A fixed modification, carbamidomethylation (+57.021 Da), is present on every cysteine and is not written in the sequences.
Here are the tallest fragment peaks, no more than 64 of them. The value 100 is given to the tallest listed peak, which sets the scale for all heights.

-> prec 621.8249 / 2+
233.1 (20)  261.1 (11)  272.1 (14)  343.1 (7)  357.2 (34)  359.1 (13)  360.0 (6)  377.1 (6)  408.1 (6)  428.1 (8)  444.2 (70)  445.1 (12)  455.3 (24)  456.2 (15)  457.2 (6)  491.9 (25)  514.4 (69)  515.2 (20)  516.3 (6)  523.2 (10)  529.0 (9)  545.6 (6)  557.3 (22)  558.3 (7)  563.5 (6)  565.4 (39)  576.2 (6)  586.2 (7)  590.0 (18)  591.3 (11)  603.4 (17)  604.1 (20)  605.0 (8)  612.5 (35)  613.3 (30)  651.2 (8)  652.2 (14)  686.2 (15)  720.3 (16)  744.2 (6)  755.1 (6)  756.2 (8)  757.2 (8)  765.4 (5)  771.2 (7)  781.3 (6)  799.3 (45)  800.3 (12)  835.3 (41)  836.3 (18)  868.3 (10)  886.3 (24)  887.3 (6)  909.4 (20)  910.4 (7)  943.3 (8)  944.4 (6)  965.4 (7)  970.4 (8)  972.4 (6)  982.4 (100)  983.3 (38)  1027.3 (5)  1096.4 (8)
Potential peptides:
  LFM[Oxidation]DYLSPLK | 0.99
PTMs: oxidation on M3; Elemental formula: C59H91N11O16S; Error: -1.1 ppm; Protein: Peptide deformylase (def, P0A6K5)
Matched peaks:
* 233.1 = a2
* 261.1 = b2
* 357.2 = y3
* 408.1 = b3
* 444.2 = y4
* 445.1 = y4 13C
* 491.9 = y8²⁺
* 523.2 = b4
* 557.3 = y5
* 558.3 = y5 13C
* 565.4 = y9²⁺
* 612.5 = prec-H2O²⁺
* 686.2 = b5
* 720.3 = y6
* 781.3 = b6-H2O
* 799.3 = b6
* 800.3 = b6 13C
* 835.3 = y7
* 836.3 = y7 13C
* 868.3 = b7-H2O
* 886.3 = b7
* 887.3 = b7 13C
* 982.4 = y8
* 1096.4 = b9

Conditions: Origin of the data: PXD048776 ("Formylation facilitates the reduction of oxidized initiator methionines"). The sample material stems from Escherichia coli. Experimental condition: method: C18 nanoLC, Orbitrap Fusion Lumos, positive mode, DDA CID. For digestion, trypsin was used. Dissociation method: CID. Expect fragment mass errors of up to 0.5 m/z.